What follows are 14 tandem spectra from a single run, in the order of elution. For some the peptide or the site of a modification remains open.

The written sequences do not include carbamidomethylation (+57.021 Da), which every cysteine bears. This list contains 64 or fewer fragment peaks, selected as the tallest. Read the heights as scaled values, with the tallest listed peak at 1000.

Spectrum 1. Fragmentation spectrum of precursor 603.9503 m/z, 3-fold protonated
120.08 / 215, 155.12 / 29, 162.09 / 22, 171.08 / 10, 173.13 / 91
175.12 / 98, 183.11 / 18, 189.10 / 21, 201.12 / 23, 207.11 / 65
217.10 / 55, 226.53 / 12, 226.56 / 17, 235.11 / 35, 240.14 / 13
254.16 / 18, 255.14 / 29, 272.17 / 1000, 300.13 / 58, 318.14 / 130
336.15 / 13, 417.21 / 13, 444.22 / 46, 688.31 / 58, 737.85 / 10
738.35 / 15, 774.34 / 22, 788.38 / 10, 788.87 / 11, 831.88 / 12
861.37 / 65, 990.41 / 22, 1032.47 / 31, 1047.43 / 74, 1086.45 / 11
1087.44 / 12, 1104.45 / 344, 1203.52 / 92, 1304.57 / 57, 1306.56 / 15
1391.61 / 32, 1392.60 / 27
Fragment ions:
* 175.12 = y1
* 272.17 = y2
* 688.31 = y14^2+
* 737.85 = y15^2+
* 788.38 = y16^2+
* 831.88 = y17^2+
* 235.11 = b2
* 336.15 = b3
* 254.16 = y2-H2O
* 255.14 = y2-NH3
* 217.10 = b2-H2O
* 318.14 = b3-H2O
* 417.21 = b4-H2O
* 207.11 = a2
* 173.13 = int(TV-CO)
* 183.11 = int(TV-H2O)
* 201.12 = int(TV)
* 444.22 = int(DTAR)
* 120.08 = imm(F)
* 738.35 = y15^2+ isotope
* 788.87 = y16^2+ isotope
Hits: {"FSTVGGESGSADTARDPR": "90%"}
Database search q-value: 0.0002

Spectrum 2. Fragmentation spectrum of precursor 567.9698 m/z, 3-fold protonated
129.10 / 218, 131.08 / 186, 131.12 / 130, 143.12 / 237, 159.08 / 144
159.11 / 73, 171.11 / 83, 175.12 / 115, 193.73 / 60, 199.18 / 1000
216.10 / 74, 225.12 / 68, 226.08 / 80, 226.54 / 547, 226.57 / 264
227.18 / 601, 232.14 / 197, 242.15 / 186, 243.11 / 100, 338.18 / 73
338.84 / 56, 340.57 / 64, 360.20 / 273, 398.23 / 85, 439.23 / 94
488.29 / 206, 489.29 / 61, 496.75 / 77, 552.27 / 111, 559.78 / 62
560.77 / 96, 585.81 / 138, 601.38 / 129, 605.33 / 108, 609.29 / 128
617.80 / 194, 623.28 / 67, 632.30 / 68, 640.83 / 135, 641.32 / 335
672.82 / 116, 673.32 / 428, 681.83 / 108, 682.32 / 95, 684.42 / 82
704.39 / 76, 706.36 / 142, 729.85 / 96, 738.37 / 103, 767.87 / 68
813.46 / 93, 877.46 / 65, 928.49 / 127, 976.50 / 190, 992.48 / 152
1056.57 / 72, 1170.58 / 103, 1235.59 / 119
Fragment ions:
* 175.12 = y1
* 232.14 = y2
* 360.20 = y3
* 488.29 = y4
* 601.38 = y5
* 877.46 = y7
* 439.23 = y7^2+
* 992.48 = y8
* 496.75 = y8^2+
* 560.77 = y9^2+
* 617.80 = y10^2+
* 681.83 = y11^2+
* 738.37 = y12^2+
* 227.18 = b2
* 684.42 = y6-CH4SO
* 813.46 = y7-CH4SO
* 928.49 = y8-CH4SO
* 552.27 = y9-NH3^2+
* 1170.58 = y10-CH4SO
* 609.29 = y10-NH3^2+
* 672.82 = y11-H2O^2+
* 673.32 = y11-NH3^2+
* 706.36 = y12-CH4SO^2+
* 729.85 = y12-NH3^2+
* 199.18 = a2
* 242.15 = int(IQ)
* 243.11 = int(QN)
Hits: {"LLIQNQDEM[+15.9949]IKQGR": "99%"}
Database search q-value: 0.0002

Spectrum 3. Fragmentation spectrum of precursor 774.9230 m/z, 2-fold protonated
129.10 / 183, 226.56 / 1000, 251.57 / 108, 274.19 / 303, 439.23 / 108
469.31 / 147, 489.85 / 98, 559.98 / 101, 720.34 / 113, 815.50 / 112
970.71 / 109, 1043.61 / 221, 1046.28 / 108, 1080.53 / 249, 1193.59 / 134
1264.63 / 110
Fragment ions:
* 274.19 = y2
* 720.34 = y6
* 1080.53 = y9
* 1193.59 = y10
* 1264.63 = y11
* 469.31 = b5
Hits: {"KGVAINFVTTEDVR": "90%"}
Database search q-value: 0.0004

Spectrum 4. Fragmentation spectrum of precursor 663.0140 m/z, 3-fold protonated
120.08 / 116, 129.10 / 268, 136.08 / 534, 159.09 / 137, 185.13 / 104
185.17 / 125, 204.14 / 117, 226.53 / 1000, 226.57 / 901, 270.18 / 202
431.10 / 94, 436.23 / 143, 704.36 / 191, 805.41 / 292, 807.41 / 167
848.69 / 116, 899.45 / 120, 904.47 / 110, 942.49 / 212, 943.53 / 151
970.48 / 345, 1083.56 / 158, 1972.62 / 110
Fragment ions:
* 204.14 = y2
* 704.36 = y8
* 805.41 = y9
* 904.47 = y10
* 899.45 = b8
* 970.48 = b9
* 1083.56 = b10
* 807.41 = b16^2+
* 129.10 = y1-H2O
* 136.08 = imm(Y)
Hits: {"YIHGPPAYALVTGASDGIGK": "90%"}
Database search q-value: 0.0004

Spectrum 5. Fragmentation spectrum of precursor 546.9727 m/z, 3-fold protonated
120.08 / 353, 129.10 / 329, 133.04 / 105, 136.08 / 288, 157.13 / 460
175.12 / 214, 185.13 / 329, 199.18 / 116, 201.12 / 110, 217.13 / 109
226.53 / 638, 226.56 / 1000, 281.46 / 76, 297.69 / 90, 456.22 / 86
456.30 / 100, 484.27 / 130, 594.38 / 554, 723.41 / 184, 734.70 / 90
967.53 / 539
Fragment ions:
* 594.38 = y5
* 297.69 = y5^2+
* 723.41 = y6
* 967.53 = y8
* 484.27 = y8^2+
* 185.13 = b2
* 129.10 = y1-H2O
* 157.13 = a2
* 120.08 = imm(F)
* 133.04 = imm(C(cam))
Hits: {"LAILTCPFEPPRPK": "45%", "IAILTCPFEPPRPK": "45%"}
These differ only by I and L, which have the same mass.

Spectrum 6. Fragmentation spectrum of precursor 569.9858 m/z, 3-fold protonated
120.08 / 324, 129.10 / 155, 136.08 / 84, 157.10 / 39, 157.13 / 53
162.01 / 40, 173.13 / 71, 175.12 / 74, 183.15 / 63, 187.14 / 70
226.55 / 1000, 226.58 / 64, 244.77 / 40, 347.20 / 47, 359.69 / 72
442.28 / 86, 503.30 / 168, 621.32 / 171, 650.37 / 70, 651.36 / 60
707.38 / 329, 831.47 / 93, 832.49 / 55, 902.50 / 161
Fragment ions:
* 175.12 = y1
* 347.20 = y3
* 503.30 = y5
* 650.37 = y6
* 707.38 = y7
* 621.32 = b5
* 359.69 = b6^2+
* 831.47 = b7
* 902.50 = b8
* 129.10 = int(VG-CO)
* 157.10 = int(VG)
* 120.08 = imm(F)
* 136.08 = imm(Y)
Hits: {"KYTDIPLAVGFGVATR": "99%"}
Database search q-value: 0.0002

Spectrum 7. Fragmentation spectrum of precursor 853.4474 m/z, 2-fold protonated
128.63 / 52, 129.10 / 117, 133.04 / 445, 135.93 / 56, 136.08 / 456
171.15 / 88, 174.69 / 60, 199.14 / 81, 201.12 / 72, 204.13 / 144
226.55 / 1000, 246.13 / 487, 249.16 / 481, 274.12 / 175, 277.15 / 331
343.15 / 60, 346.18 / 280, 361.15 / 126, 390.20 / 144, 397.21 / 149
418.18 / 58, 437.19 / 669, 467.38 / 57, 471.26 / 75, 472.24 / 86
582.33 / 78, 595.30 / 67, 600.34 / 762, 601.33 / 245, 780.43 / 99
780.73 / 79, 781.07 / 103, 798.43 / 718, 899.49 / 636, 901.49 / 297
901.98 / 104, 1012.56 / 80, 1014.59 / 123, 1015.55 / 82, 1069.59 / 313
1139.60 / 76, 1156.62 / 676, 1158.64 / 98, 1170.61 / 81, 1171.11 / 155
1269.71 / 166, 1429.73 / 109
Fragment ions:
* 204.13 = y2
* 390.20 = y4
* 600.34 = y6
* 798.43 = y8
* 899.49 = y9
* 1012.56 = y10
* 1069.59 = y11
* 1156.62 = y12
* 1269.71 = y13
* 1429.73 = y14
* 277.15 = b2
* 437.19 = b3
* 129.10 = y1-H2O
* 582.33 = y6-H2O
* 780.43 = y8-H2O
* 1139.60 = y12-NH3
* 249.16 = a2
* 201.12 = int(IS)
* 246.13 = int(IC-CO)
* 274.12 = int(IC)
* 343.15 = int(CIS-H2O)
* 361.15 = int(CIS)
* 397.21 = int(TPTP)
* 133.04 = imm(C(cam))
* 136.08 = imm(Y)
Hits: {"YICISGITPTPLGEGK": "99%"}
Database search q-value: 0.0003

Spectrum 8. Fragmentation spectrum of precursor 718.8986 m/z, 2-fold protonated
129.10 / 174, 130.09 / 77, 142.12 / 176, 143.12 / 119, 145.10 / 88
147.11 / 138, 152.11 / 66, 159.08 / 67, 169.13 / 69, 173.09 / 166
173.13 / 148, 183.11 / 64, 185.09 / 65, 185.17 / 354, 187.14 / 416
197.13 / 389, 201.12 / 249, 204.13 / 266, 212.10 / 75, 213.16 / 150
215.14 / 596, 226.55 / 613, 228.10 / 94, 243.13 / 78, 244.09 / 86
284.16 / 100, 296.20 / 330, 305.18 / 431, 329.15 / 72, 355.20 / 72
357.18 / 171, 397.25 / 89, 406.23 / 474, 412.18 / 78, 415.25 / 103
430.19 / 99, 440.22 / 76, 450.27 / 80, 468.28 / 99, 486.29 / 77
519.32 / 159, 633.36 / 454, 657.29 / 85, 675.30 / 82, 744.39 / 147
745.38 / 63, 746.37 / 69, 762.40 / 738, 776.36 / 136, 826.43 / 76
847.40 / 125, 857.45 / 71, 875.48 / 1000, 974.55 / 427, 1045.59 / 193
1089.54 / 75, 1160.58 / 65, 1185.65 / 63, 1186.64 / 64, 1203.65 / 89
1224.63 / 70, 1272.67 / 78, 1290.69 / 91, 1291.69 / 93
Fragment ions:
* 147.11 = y1
* 1224.63 = y12
* 213.16 = b2
* 1290.69 = b13
* 129.10 = y1-H2O
* 130.09 = y1-NH3
* 201.12 = y2-NH3
* 1272.67 = b13-H2O
* 185.17 = a2
* 1291.69 = b13 isotope
Hits: {"VIGNGSFGIVFQAK": "60%"}
Probable second peptide in the scan: LTVTASSTTSGTAVIENLTTGK [z=3] - y2 204.13, b2 215.14, y3 305.18, y4 406.23, b4 415.25, b5 486.29, y5 519.32, y6 633.36, y7 762.40, y8 875.48, y9 974.55, y10 1045.59, y12 1203.65

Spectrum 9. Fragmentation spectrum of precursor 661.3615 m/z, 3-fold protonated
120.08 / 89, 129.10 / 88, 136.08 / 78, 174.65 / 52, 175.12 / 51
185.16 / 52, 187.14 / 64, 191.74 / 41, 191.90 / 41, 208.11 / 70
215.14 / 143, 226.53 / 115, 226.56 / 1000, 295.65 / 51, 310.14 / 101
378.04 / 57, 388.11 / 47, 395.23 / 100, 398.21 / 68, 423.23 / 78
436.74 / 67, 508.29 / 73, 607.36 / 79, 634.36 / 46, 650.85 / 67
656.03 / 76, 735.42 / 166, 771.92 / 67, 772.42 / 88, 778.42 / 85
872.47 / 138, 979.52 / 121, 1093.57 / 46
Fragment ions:
* 175.12 = y1
* 508.29 = y4
* 607.36 = y5
* 735.42 = y6
* 872.47 = y7
* 436.74 = y7^2+
* 650.85 = y11^2+
* 771.92 = y13^2+
* 208.11 = b2-H2O
* 310.14 = b3-NH3
* 423.23 = b4-NH3
* 979.52 = b9-H2O
* 1093.57 = b10-NH3
* 778.42 = b14-H2O^2+
* 120.08 = imm(F)
* 772.42 = y13^2+ isotope
Hits: {"QPTLIELSDIHQVVFSR": "90%"}
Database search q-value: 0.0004

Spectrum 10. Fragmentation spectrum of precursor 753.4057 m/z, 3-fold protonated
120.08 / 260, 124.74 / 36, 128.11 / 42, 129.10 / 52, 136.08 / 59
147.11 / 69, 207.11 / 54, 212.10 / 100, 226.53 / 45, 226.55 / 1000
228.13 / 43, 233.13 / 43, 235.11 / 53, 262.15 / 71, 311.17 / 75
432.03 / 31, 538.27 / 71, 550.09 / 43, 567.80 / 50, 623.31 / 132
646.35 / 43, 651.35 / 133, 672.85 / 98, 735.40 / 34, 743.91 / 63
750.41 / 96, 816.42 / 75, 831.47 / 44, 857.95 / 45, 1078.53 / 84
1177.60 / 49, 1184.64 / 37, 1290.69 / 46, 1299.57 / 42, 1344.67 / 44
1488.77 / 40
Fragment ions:
* 147.11 = y1
* 831.47 = y7
* 1078.53 = y9
* 1177.60 = y10
* 1290.69 = y11
* 743.91 = y13^2+
* 235.11 = b2
* 129.10 = y1-H2O
* 735.40 = y13-NH3^2+
* 207.11 = a2
* 311.17 = int(PNV)
* 120.08 = imm(F)
Hits: {"FSPNVLNPVIVSCGWDKVVK": "90%"}
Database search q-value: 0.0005

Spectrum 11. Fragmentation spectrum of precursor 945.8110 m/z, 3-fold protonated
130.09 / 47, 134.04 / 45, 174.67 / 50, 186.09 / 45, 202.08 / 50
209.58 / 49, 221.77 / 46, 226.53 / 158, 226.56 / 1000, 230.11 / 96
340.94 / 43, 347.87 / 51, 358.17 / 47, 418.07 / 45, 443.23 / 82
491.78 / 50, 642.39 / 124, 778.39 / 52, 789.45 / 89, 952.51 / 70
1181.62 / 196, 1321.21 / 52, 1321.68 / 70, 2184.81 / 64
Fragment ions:
* 642.39 = y6
* 789.45 = y7
* 952.51 = y8
* 1181.62 = y11
* 230.11 = b2
* 443.23 = b4
* 130.09 = y1-NH3
* 186.09 = int(AGG)
* 358.17 = int(TQQ)
Hits: {"QTNVQEGEAGGITQQIGATYFPVDAIK": "60%"}

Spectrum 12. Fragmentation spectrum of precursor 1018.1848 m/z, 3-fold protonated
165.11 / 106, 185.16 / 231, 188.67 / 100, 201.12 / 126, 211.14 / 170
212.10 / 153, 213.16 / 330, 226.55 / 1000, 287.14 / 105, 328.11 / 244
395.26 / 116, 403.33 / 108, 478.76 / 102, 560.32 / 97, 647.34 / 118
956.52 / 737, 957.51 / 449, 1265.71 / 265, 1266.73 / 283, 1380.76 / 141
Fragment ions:
* 560.32 = y4
* 956.52 = y8
* 478.76 = y8^2+
* 1265.71 = y11
* 1380.76 = y12
* 213.16 = b2
* 395.26 = b4-H2O
* 185.16 = a2
* 201.12 = int(LS)
* 211.14 = int(PL)
* 212.10 = int(PN)
* 328.11 = int(PDD)
Hits: {"VLLSICSM[+15.9949]LTDPNPDDPLVPDIAHLYK": "60%"}

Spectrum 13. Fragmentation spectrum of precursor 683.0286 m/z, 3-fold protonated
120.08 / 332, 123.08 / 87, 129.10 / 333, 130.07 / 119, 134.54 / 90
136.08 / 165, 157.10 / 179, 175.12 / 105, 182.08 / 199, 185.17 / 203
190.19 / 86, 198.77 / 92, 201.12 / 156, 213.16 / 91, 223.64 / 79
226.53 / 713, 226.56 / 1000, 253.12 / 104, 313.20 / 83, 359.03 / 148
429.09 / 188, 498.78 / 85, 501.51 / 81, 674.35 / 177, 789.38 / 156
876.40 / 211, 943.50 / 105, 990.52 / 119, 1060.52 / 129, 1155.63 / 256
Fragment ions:
* 175.12 = y1
* 674.35 = y6
* 789.38 = y7
* 876.40 = y8
* 1060.52 = y10
* 157.10 = b2
* 129.10 = a2
* 136.08 = imm(Y)
Hits: {"GVAAYDAILLALSDAEEVAR": "90%"}
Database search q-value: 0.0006

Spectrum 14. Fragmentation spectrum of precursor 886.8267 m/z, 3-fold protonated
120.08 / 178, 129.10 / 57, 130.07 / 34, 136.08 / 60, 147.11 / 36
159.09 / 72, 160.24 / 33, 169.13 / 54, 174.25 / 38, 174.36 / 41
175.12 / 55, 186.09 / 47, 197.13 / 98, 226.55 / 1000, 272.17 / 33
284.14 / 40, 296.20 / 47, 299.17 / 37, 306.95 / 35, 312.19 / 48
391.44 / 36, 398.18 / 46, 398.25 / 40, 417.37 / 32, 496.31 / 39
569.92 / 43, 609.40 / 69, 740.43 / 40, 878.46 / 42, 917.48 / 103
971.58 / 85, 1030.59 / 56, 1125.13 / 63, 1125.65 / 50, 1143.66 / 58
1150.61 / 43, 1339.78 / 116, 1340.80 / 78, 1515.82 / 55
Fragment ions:
* 147.11 = y1
* 971.58 = y8
* 1515.82 = y12
* 917.48 = b9
* 1030.59 = b10
* 1143.66 = b11
* 129.10 = y1-H2O
* 1125.65 = b11-H2O
* 398.18 = int(PWN)
* 120.08 = imm(F)
* 159.09 = imm(W)
Hits: {"HEPIGVVGQIIPWNFPILMLAWK": "60%"}

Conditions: Organism(s): Fomitopsis pinicola. The sample was digested using trypsin. The data come from Orbitrap Exploris 480.